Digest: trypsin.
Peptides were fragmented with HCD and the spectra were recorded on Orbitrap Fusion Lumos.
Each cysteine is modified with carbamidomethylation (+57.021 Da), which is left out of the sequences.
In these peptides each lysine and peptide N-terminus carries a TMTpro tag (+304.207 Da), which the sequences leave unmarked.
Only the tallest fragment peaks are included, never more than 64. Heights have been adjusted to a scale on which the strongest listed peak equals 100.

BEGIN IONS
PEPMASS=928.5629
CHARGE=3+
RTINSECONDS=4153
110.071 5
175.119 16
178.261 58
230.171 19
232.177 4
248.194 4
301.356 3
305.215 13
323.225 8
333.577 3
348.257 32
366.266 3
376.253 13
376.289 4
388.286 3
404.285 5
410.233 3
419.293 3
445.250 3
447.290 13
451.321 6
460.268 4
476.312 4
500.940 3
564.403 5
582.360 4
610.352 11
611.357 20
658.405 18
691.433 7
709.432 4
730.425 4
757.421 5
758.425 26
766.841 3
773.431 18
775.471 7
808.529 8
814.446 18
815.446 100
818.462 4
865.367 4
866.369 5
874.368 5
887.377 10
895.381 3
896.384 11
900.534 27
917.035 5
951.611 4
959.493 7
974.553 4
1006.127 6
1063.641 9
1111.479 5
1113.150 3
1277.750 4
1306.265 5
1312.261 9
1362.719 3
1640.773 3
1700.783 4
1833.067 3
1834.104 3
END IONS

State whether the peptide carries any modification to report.
Nope.

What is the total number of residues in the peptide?
The peptide has 16 residues.

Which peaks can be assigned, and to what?
ion	m/z
y(1) +R	175.119
y(3) +WV	460.268
y(5) +VV	658.405
y(6) +D	773.431
y(8) +AD	959.493
y(13)	1833.067
y(13)++	917.035
y(14)++ +D	974.553
b(1) +V	404.285
b(3) +KD	951.611
b(3)++	476.312
b(10)++	1006.127
b(11)++ +D	1063.641
a(1)	376.289
cleaved tag	305.215

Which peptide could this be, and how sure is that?
VKDLTVQKADDVVWVR
Confidence in the match: high

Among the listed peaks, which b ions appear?
b1, b3, b10 and b11.

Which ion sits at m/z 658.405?
You are looking at y(5) at m/z 658.405, which corresponds to the last 5 residues (VVWVR), charge 1+.

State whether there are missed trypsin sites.
2; cleavage was missed after K2 and K8.

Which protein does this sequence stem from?
Aspartate--tRNA ligase, cytoplasmic (Dars1, Q922B2), residues 48 to 63.